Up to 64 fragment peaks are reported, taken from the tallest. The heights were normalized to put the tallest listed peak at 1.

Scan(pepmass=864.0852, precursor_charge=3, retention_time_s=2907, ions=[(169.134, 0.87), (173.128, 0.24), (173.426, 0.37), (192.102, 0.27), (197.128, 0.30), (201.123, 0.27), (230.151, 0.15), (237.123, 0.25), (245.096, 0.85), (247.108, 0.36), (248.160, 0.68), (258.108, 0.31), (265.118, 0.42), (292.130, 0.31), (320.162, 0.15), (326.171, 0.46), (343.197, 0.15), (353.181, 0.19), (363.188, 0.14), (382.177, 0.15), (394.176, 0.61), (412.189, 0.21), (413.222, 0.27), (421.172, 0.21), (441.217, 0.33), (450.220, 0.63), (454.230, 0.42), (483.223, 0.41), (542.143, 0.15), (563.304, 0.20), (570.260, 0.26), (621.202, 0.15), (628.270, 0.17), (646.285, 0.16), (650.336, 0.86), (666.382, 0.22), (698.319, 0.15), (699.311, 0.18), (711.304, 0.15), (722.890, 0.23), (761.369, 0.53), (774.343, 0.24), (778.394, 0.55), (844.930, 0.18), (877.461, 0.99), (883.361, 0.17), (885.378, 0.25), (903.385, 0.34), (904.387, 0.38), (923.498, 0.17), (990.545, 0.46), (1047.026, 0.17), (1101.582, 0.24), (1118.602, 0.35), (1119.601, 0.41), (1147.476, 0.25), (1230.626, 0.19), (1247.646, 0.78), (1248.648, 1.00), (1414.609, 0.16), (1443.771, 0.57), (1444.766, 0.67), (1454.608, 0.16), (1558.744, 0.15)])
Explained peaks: 248.160 [y2], 363.188 [y3], 450.220 [y4], 563.304 [y5], 650.336 [y6], 778.394 [y7], 877.461 [y8], 990.545 [y9], 1118.602 [y10], 1247.646 [y11], 1443.771 [y13], 265.118 [b2], 412.189 [b3], 483.223 [b4], 646.285 [b5], 774.343 [b6], 903.385 [b7], 1147.476 [b9], 230.151 [y2-18], 761.369 [y7-17], 1101.582 [y10-17], 1230.626 [y11-17], 247.108 [b2-18], 394.176 [b3-18], 628.270 [b5-18], 885.378 [b7-18], 237.123 [a2], 169.134 [PV-28 internal], 173.128 [SL-28 internal], 197.128 [PV internal], 201.123 [SL internal], 245.096 [PM(ox) internal], 258.108 [QE internal], 292.130 [YQ internal], 320.162 [TFA internal], 326.171 [PVE internal], 382.177 [FAY internal], 421.172 [YQE internal], 441.217 [PM(ox)PV internal], 454.230 [PVEQ internal], 570.260 [PM(ox)PVE internal], 666.382 [PVEQLV internal], 698.319 [PM(ox)PVEQ internal], 904.387 [b7 M+1], 1119.601 [y10 M+1], 1248.648 [y11 M+1], 1444.766 [y13 M+1]
Call: YTFAYQEPM(ox)PVEQLVQSLSDTK
Match confidence: very strong
Mods: oxidation on M9
Elemental formula: C116H176N26O39S
Theoretical neutral mass: 2589.2309 Da
Precursor error: +1.1 ppm
Bonds covered: 17 of 21
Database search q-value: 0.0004
Taxon: Beta vulgaris
Observed mass: 2589.234 Da

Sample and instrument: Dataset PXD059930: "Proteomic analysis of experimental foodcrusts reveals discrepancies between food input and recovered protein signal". Digestion: trypsin. Fragment spectra were generated by HCD and measured on Orbitrap Fusion.